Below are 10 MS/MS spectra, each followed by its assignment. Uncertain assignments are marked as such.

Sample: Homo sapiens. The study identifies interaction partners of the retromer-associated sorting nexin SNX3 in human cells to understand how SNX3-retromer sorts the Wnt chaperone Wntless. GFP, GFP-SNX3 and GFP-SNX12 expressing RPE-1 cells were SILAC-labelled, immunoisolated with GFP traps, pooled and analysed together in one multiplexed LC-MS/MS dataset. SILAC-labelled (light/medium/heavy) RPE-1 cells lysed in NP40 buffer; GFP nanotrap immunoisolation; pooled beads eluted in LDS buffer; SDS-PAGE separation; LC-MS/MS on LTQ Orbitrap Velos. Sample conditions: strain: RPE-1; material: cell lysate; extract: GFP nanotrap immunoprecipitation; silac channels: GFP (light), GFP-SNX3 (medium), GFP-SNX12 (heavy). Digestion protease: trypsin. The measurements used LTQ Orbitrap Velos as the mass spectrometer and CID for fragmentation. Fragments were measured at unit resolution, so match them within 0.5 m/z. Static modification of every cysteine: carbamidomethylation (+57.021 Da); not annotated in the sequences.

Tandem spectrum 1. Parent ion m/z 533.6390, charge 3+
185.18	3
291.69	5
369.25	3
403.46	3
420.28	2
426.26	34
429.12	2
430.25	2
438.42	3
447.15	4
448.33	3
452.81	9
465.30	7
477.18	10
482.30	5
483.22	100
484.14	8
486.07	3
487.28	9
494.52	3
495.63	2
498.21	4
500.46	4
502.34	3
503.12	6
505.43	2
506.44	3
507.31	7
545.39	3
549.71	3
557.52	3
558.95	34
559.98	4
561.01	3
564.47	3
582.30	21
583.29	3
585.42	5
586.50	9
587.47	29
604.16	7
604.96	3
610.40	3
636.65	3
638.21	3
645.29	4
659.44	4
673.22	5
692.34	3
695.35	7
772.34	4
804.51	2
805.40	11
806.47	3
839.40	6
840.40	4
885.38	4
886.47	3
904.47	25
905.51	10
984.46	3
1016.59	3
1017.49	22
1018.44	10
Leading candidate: K[Label:2H(4)]SDIDEIVLVGGSTR[Label:13C(6)] (almost certain)
Organism: Homo sapiens | Measured neutral mass: 1597.895 Da | Order not fixed by the main ion series: K1-E6, T14-R15
Marked peaks:
185.18	3	none
291.69	5	none
369.25	3	y3
403.46	3	none
420.28	2	none
426.26	34	y4
429.12	2	none
430.25	2	none
438.42	3	none
447.15	4	none
448.33	3	none
452.81	9	b8++
465.30	7	none
477.18	10	none
482.30	5	none
483.22	100	y5
484.14	8	y5 iso1
486.07	3	none
487.28	9	none
494.52	3	none
495.63	2	none
498.21	4	none
500.46	4	none
502.34	3	none
503.12	6	none
505.43	2	none
506.44	3	none
507.31	7	none
545.39	3	none
549.71	3	none
557.52	3	none
558.95	34	b10++
559.98	4	none
561.01	3	none
564.47	3	none
582.30	21	y6
583.29	3	y6 iso1
585.42	5	none
586.50	9	none
587.47	29	b11++
604.16	7	none
604.96	3	none
610.40	3	none
636.65	3	none
638.21	3	none
645.29	4	none
659.44	4	b13++
673.22	5	none
692.34	3	b6
695.35	7	y7
772.34	4	none
804.51	2	none
805.40	11	b7
806.47	3	b7 iso1
839.40	6	none
840.40	4	none
885.38	4	none
886.47	3	none
904.47	25	b8
905.51	10	b8 iso1
984.46	3	none
1016.59	3	none
1017.49	22	b9
1018.44	10	b9 iso1

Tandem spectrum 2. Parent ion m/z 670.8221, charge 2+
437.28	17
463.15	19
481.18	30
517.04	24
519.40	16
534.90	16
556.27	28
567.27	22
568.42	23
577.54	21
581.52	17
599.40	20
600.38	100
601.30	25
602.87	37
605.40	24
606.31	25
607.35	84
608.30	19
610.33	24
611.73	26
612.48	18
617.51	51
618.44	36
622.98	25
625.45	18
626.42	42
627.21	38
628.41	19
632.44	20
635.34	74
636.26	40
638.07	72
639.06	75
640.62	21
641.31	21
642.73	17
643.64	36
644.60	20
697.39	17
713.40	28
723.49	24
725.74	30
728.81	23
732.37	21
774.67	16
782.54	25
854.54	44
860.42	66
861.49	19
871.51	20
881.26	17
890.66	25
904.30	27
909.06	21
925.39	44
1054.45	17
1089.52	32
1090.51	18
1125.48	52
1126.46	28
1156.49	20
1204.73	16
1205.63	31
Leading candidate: K[Label:13C(6)15N(2)]DNDFIYHDR[Label:13C(6)15N(4)] (almost certain)
Organism: Homo sapiens | Measured neutral mass: 1339.630 Da | Order not fixed by the main ion series: N3-D4, H8-D9
Marked peaks:
437.28	17	y3
463.15	19	b4-H2O
481.18	30	b4
517.04	24	none
519.40	16	none
534.90	16	none
556.27	28	none
567.27	22	none
568.42	23	none
577.54	21	none
581.52	17	none
599.40	20	none
600.38	100	y4
601.30	25	y4 iso1
602.87	37	y9++
605.40	24	none
606.31	25	none
607.35	84	none
608.30	19	none
610.33	24	b5-H2O
611.73	26	none
612.48	18	none
617.51	51	none
618.44	36	none
622.98	25	none
625.45	18	none
626.42	42	none
627.21	38	none
628.41	19	none
632.44	20	none
635.34	74	none
636.26	40	none
638.07	72	none
639.06	75	none
640.62	21	none
641.31	21	none
642.73	17	none
643.64	36	none
644.60	20	none
697.39	17	none
713.40	28	y5
723.49	24	none
725.74	30	none
728.81	23	none
732.37	21	none
774.67	16	none
782.54	25	none
854.54	44	none
860.42	66	y6
861.49	19	y6 iso1
871.51	20	none
881.26	17	none
890.66	25	none
904.30	27	none
909.06	21	none
925.39	44	none
1054.45	17	none
1089.52	32	y8
1090.51	18	y8 iso1
1125.48	52	none
1126.46	28	none
1156.49	20	b9
1204.73	16	none
1205.63	31	none

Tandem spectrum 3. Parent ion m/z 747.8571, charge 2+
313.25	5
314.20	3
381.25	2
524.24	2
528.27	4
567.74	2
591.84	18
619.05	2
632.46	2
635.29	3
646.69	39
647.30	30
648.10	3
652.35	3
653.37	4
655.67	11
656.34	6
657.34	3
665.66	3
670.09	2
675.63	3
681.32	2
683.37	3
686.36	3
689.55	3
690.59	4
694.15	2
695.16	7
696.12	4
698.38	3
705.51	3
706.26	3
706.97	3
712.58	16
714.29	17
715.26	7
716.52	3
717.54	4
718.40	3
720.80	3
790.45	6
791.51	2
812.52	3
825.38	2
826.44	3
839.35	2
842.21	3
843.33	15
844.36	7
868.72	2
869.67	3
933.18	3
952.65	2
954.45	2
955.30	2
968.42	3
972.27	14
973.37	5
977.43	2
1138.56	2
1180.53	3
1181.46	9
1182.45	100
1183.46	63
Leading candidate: ALQPLEEGEDEEK[Label:13C(6)15N(2)] (almost certain)
Organism: Homo sapiens | Measured neutral mass: 1493.700 Da | Order not fixed by the main ion series: P4-L5, G8-E9, D10-K13
Marked peaks:
313.25	5	b3
314.20	3	none
381.25	2	none
524.24	2	none
528.27	4	y4
567.74	2	none
591.84	18	y10++
619.05	2	none
632.46	2	none
635.29	3	b6-NH3
646.69	39	y11-H2O++
647.30	30	none
648.10	3	none
652.35	3	b6
653.37	4	none
655.67	11	y11++
656.34	6	none
657.34	3	none
665.66	3	none
670.09	2	none
675.63	3	none
681.32	2	none
683.37	3	none
686.36	3	none
689.55	3	none
690.59	4	none
694.15	2	none
695.16	7	none
696.12	4	none
698.38	3	none
705.51	3	none
706.26	3	none
706.97	3	none
712.58	16	y12++
714.29	17	y6
715.26	7	y6 iso1
716.52	3	none
717.54	4	none
718.40	3	none
720.80	3	none
790.45	6	none
791.51	2	none
812.52	3	none
825.38	2	y7-H2O
826.44	3	none
839.35	2	none
842.21	3	none
843.33	15	y7
844.36	7	y7 iso1
868.72	2	none
869.67	3	none
933.18	3	none
952.65	2	none
954.45	2	y8-H2O
955.30	2	y8-NH3
968.42	3	none
972.27	14	y8
973.37	5	y8 iso1
977.43	2	none
1138.56	2	none
1180.53	3	none
1181.46	9	none
1182.45	100	y10
1183.46	63	y10 iso1

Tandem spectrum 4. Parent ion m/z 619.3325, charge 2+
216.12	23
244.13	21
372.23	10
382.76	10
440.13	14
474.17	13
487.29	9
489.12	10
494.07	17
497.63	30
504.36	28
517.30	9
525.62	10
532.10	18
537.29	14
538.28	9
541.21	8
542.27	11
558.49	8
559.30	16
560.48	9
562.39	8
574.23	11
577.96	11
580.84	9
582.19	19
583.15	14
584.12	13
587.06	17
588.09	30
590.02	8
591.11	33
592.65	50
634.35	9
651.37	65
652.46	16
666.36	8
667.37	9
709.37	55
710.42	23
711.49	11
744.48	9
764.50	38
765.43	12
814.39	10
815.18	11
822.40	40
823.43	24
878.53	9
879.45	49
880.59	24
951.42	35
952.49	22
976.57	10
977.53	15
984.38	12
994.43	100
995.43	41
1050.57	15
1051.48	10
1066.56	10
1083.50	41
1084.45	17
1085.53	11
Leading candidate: GWDDLFNK[Label:13C(6)15N(2)]VK[Label:13C(6)15N(2)] (almost certain)
Organism: Homo sapiens | Measured neutral mass: 1236.650 Da | Order not fixed by the main ion series: N7-K8
Marked peaks:
216.12	23	a2
244.13	21	b2
372.23	10	y3-H2O
382.76	10	y6++
440.13	14	none
474.17	13	b4
487.29	9	y4-NH3
489.12	10	none
494.07	17	none
497.63	30	none
504.36	28	y4
517.30	9	none
525.62	10	none
532.10	18	none
537.29	14	none
538.28	9	none
541.21	8	none
542.27	11	none
558.49	8	none
559.30	16	none
560.48	9	none
562.39	8	none
574.23	11	none
577.96	11	none
580.84	9	none
582.19	19	none
583.15	14	none
584.12	13	none
587.06	17	none
588.09	30	none
590.02	8	none
591.11	33	y9++
592.65	50	none
634.35	9	y5-NH3
651.37	65	y5
652.46	16	y5 iso1
666.36	8	none
667.37	9	none
709.37	55	none
710.42	23	none
711.49	11	none
744.48	9	none
764.50	38	y6
765.43	12	y6 iso1
814.39	10	none
815.18	11	none
822.40	40	none
823.43	24	none
878.53	9	none
879.45	49	y7
880.59	24	y7 iso1
951.42	35	none
952.49	22	none
976.57	10	none
977.53	15	y8-NH3
984.38	12	b8
994.43	100	y8
995.43	41	y8 iso1
1050.57	15	none
1051.48	10	none
1066.56	10	b9-NH3
1083.50	41	b9
1084.45	17	b9 iso1
1085.53	11	none

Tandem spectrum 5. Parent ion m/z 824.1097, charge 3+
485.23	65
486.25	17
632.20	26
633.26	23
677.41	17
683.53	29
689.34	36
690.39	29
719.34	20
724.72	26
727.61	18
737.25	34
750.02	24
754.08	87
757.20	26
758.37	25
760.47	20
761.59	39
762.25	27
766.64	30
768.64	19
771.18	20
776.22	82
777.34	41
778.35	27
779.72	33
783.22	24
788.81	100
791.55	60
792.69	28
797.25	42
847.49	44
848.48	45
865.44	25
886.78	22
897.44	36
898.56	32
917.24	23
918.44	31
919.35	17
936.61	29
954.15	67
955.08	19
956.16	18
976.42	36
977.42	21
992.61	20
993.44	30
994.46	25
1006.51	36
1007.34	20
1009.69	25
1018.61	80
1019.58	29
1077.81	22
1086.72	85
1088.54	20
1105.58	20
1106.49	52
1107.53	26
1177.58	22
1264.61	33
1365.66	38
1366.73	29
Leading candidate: VAQK[Label:13C(6)15N(2)]ELEEAVTSALQQETEK[Label:13C(6)15N(2)]SK[Label:13C(6)15N(2)] (almost certain)
Organism: Homo sapiens | Measured neutral mass: 2469.307 Da | Order not fixed by the main ion series: V1-Q3, E17-K22
Marked peaks:
485.23	65	none
486.25	17	none
632.20	26	none
633.26	23	none
677.41	17	b6
683.53	29	y12++
689.34	36	none
690.39	29	none
719.34	20	y6-H2O
724.72	26	none
727.61	18	none
737.25	34	y6
750.02	24	none
754.08	87	none
757.20	26	none
758.37	25	none
760.47	20	none
761.59	39	none
762.25	27	none
766.64	30	none
768.64	19	y14++
771.18	20	none
776.22	82	none
777.34	41	none
778.35	27	none
779.72	33	none
783.22	24	none
788.81	100	none
791.55	60	none
792.69	28	none
797.25	42	none
847.49	44	none
848.48	45	none
865.44	25	y7
886.78	22	none
897.44	36	y16++
898.56	32	none
917.24	23	none
918.44	31	b8-NH3
919.35	17	b8-NH3 iso1
936.61	29	none
954.15	67	y17++
955.08	19	none
956.16	18	none
976.42	36	none
977.42	21	none
992.61	20	none
993.44	30	y8
994.46	25	none
1006.51	36	b9
1007.34	20	b9 iso1
1009.69	25	none
1018.61	80	y18++
1019.58	29	none
1077.81	22	none
1086.72	85	y19++
1088.54	20	b10-NH3 or y9-H2O
1105.58	20	b10
1106.49	52	y9
1107.53	26	y9 iso1
1177.58	22	y10
1264.61	33	y11
1365.66	38	y12
1366.73	29	y12 iso1

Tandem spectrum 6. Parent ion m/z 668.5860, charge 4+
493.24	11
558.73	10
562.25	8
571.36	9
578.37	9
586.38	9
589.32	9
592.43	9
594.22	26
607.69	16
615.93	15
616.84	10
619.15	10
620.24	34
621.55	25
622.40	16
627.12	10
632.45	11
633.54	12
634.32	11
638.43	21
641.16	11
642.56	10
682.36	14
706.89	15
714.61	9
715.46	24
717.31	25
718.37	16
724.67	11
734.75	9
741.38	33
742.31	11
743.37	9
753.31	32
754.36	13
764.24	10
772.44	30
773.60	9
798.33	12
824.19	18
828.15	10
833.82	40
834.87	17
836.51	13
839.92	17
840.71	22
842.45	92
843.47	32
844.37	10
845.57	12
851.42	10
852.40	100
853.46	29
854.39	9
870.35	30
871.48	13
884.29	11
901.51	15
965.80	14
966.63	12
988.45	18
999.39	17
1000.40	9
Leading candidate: ADR[Label:13C(6)15N(4)]ETVAVK[Label:13C(6)15N(2)]PTENNEEEFTSK[Label:13C(6)15N(2)]DK[Label:13C(6)15N(2)] (almost certain)
Organism: Homo sapiens | Measured neutral mass: 2670.315 Da | Order not fixed by the main ion series: A1-A7, P10-N13, S20-K23
Marked peaks:
493.24	11	y4
558.73	10	none
562.25	8	none
571.36	9	none
578.37	9	none
586.38	9	none
589.32	9	none
592.43	9	none
594.22	26	y5
607.69	16	none
615.93	15	none
616.84	10	none
619.15	10	none
620.24	34	none
621.55	25	none
622.40	16	none
627.12	10	none
632.45	11	none
633.54	12	none
634.32	11	none
638.43	21	none
641.16	11	none
642.56	10	none
682.36	14	none
706.89	15	none
714.61	9	none
715.46	24	b13++
717.31	25	none
718.37	16	none
724.67	11	none
734.75	9	none
741.38	33	y6
742.31	11	y6 iso1
743.37	9	none
753.31	32	b7
754.36	13	b7 iso1
764.24	10	none
772.44	30	b14++
773.60	9	none
798.33	12	none
824.19	18	none
828.15	10	none
833.82	40	none
834.87	17	none
836.51	13	none
839.92	17	none
840.71	22	none
842.45	92	y14++
843.47	32	none
844.37	10	none
845.57	12	none
851.42	10	none
852.40	100	b8
853.46	29	b8 iso1
854.39	9	none
870.35	30	y7
871.48	13	y7 iso1
884.29	11	none
901.51	15	b16++ or y15-H2O++
965.80	14	none
966.63	12	none
988.45	18	b9
999.39	17	y8
1000.40	9	y8 iso1

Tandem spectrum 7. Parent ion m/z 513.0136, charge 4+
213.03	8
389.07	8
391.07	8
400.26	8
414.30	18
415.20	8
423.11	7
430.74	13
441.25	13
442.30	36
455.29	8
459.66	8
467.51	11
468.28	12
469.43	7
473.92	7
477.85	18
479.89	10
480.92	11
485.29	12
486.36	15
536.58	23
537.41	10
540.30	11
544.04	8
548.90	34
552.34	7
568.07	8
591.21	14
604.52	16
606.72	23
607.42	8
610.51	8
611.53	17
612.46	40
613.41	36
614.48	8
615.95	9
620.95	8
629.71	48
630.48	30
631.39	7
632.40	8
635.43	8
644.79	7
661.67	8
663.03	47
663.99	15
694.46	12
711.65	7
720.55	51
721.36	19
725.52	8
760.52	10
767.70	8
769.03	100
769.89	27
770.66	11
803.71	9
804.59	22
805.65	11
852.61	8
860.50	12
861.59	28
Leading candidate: VDINAPDVEVHGPDWHLK[Label:13C(6)15N(2)] (almost certain)
Organism: Homo sapiens | Measured neutral mass: 2048.025 Da | Order not fixed by the main ion series: V1-D2, V8-E9, V10-H11, G12-D14, W15-K18
Marked peaks:
213.03	8	none
389.07	8	none
391.07	8	none
400.26	8	none
414.30	18	none
415.20	8	none
423.11	7	none
430.74	13	y7++
441.25	13	none
442.30	36	b4
455.29	8	none
459.66	8	none
467.51	11	none
468.28	12	none
469.43	7	none
473.92	7	none
477.85	18	none
479.89	10	none
480.92	11	none
485.29	12	none
486.36	15	none
536.58	23	none
537.41	10	none
540.30	11	none
544.04	8	none
548.90	34	y9++
552.34	7	none
568.07	8	none
591.21	14	y4
604.52	16	none
606.72	23	none
607.42	8	none
610.51	8	b6
611.53	17	none
612.46	40	y16+++
613.41	36	none
614.48	8	none
615.95	9	none
620.95	8	none
629.71	48	none
630.48	30	none
631.39	7	none
632.40	8	none
635.43	8	none
644.79	7	none
661.67	8	none
663.03	47	y11++
663.99	15	none
694.46	12	none
711.65	7	none
720.55	51	y12++
721.36	19	none
725.52	8	b7
760.52	10	none
767.70	8	none
769.03	100	y13++
769.89	27	none
770.66	11	none
803.71	9	none
804.59	22	y14++
805.65	11	none
852.61	8	y15-H2O++
860.50	12	y7
861.59	28	y15++

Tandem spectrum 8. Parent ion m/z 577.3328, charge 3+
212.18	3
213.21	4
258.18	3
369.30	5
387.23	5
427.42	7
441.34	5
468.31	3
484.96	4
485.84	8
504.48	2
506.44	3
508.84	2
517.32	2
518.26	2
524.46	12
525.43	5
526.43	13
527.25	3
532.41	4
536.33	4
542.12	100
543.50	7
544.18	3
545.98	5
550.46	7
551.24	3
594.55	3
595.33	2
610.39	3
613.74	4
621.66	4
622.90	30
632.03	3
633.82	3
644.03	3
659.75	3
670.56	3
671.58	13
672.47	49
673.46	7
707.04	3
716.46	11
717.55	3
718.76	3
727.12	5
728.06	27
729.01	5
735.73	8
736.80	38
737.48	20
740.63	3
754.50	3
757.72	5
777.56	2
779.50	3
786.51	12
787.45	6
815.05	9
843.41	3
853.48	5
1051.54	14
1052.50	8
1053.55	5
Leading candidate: TGVEVGK[Label:13C(6)15N(2)]PTHFTVLTK[Label:13C(6)15N(2)] (almost certain)
Organism: Homo sapiens | Measured neutral mass: 1728.977 Da | Order not fixed by the main ion series: P8-T9, F11-T12, L14-K16
Marked peaks:
212.18	3	none
213.21	4	none
258.18	3	b3
369.30	5	y3
387.23	5	b4
427.42	7	none
441.34	5	none
468.31	3	y4
484.96	4	none
485.84	8	none
504.48	2	none
506.44	3	none
508.84	2	none
517.32	2	none
518.26	2	none
524.46	12	none
525.43	5	none
526.43	13	y9++
527.25	3	none
532.41	4	none
536.33	4	none
542.12	100	none
543.50	7	none
544.18	3	none
545.98	5	none
550.46	7	none
551.24	3	none
594.55	3	y10++
595.33	2	none
610.39	3	none
613.74	4	none
621.66	4	none
622.90	30	y11++
632.03	3	b12++
633.82	3	none
644.03	3	none
659.75	3	none
670.56	3	none
671.58	13	none
672.47	49	y12++
673.46	7	none
707.04	3	none
716.46	11	y6
717.55	3	y6 iso1
718.76	3	none
727.12	5	none
728.06	27	y13-H2O++
729.01	5	none
735.73	8	none
736.80	38	y13++
737.48	20	none
740.63	3	none
754.50	3	none
757.72	5	none
777.56	2	none
779.50	3	none
786.51	12	y14++
787.45	6	none
815.05	9	y15++
843.41	3	none
853.48	5	y7
1051.54	14	y9
1052.50	8	y9 iso1
1053.55	5	none

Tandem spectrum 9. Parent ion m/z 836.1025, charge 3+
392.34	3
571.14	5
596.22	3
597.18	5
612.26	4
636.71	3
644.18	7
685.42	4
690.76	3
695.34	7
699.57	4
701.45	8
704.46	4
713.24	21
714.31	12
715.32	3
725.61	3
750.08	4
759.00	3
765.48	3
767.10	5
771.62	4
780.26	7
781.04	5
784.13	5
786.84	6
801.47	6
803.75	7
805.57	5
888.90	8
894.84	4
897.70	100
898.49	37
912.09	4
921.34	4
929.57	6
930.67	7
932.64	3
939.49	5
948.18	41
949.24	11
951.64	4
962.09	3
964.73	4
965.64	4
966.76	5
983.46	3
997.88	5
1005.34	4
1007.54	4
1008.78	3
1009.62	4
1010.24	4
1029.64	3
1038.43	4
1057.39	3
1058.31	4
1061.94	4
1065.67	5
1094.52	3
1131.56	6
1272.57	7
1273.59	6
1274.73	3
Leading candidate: GYYEVTPPTLVQTQVEGGATLFK[Label:13C(6)15N(2)] (more likely than not)
Measured neutral mass: 2505.286 Da
Marked peaks:
392.34	3	none
571.14	5	none
596.22	3	none
597.18	5	none
612.26	4	b5
636.71	3	none
644.18	7	none
685.42	4	none
690.76	3	none
695.34	7	b6-H2O
699.57	4	none
701.45	8	y7
704.46	4	none
713.24	21	b6
714.31	12	b6 iso1
715.32	3	none
725.61	3	none
750.08	4	y14++
759.00	3	none
765.48	3	none
767.10	5	none
771.62	4	none
780.26	7	none
781.04	5	none
784.13	5	none
786.84	6	none
801.47	6	none
803.75	7	none
805.57	5	none
888.90	8	y17-H2O++ or y17-NH3++
894.84	4	none
897.70	100	y17++
898.49	37	none
912.09	4	none
921.34	4	none
929.57	6	y9
930.67	7	none
932.64	3	none
939.49	5	none
948.18	41	y18++
949.24	11	none
951.64	4	none
962.09	3	none
964.73	4	none
965.64	4	none
966.76	5	none
983.46	3	none
997.88	5	none
1005.34	4	none
1007.54	4	none
1008.78	3	none
1009.62	4	none
1010.24	4	none
1029.64	3	none
1038.43	4	none
1057.39	3	none
1058.31	4	none
1061.94	4	none
1065.67	5	none
1094.52	3	none
1131.56	6	none
1272.57	7	none
1273.59	6	none
1274.73	3	none

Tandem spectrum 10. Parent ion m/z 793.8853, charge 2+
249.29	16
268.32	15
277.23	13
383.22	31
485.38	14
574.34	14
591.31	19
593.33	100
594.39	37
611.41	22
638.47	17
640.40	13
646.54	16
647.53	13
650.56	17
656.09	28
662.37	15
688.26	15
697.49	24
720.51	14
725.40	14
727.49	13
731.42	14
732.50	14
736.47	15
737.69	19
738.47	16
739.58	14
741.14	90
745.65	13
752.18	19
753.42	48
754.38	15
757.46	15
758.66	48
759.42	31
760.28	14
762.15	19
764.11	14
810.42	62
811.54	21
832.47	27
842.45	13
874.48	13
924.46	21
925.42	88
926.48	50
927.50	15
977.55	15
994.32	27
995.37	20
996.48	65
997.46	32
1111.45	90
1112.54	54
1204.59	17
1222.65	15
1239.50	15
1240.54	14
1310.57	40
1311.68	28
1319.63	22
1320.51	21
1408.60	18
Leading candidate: LYAQDADGCPIDIK[Label:13C(6)15N(2)] (almost certain)
Organism: Homo sapiens | Measured neutral mass: 1585.756 Da | Order not fixed by the main ion series: L1-Y2, P10-I11, I13-K14
Marked peaks:
249.29	16	none
268.32	15	y2
277.23	13	b2
383.22	31	y3
485.38	14	none
574.34	14	none
591.31	19	b5
593.33	100	y5
594.39	37	y5 iso1
611.41	22	none
638.47	17	none
640.40	13	none
646.54	16	none
647.53	13	none
650.56	17	none
656.09	28	none
662.37	15	b6
688.26	15	none
697.49	24	none
720.51	14	none
725.40	14	none
727.49	13	none
731.42	14	none
732.50	14	none
736.47	15	none
737.69	19	none
738.47	16	none
739.58	14	none
741.14	90	none
745.65	13	none
752.18	19	none
753.42	48	y6
754.38	15	y6 iso1
757.46	15	none
758.66	48	none
759.42	31	none
760.28	14	none
762.15	19	none
764.11	14	none
810.42	62	y7
811.54	21	y7 iso1
832.47	27	none
842.45	13	none
874.48	13	none
924.46	21	none
925.42	88	y8
926.48	50	y8 iso1
927.50	15	none
977.55	15	none
994.32	27	b9
995.37	20	b9 iso1
996.48	65	y9
997.46	32	y9 iso1
1111.45	90	y10
1112.54	54	y10 iso1
1204.59	17	b11
1222.65	15	none
1239.50	15	y11
1240.54	14	y11 iso1
1310.57	40	y12
1311.68	28	y12 iso1
1319.63	22	b12
1320.51	21	b12 iso1
1408.60	18	none